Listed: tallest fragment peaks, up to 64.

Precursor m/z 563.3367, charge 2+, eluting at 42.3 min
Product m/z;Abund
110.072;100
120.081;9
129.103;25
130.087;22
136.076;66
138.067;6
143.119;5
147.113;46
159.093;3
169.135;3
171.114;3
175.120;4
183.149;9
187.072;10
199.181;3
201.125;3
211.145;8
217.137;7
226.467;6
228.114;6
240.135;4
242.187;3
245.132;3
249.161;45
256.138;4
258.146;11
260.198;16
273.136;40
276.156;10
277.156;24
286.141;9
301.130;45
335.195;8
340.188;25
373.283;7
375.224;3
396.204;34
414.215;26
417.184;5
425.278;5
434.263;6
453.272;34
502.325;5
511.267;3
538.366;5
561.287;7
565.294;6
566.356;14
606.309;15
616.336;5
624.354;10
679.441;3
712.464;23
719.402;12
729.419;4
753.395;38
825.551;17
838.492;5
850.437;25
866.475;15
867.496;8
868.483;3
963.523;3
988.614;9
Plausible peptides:
* HYLPIEIIK	99%
PTMs: none
Elemental formula: C55H88N12O13
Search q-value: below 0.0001
Measured neutral mass: 1124.659 Da
Assignments:
immonium H 110.072
immonium Y 136.076
y1 147.113
b2 301.130
a2 273.136
b6 753.395
b3-H2O 396.204
LPIE internal 453.272
b3 414.215
PIE internal 340.188
y1-H2O 129.103
y6 712.464
y1-NH3 130.087
y7 825.551
y2 260.198
b7 866.475
PIEII internal 566.356
b5 624.354
LP-CO internal 183.149
y8 988.614
LP internal 211.145
y3 373.283
y4 502.325
b4++ 256.138
b4 511.267
y2-H2O 242.187
Likely co-fragmented peptide: YLMLGDVSTK, 2+, precursor 563.79. Ions: b2 277.156, y3 335.195, y4 434.263, y6 606.309, y8 850.437, y9 963.523

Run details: The protease here was trypsin. The experiment used HCD for fragmentation.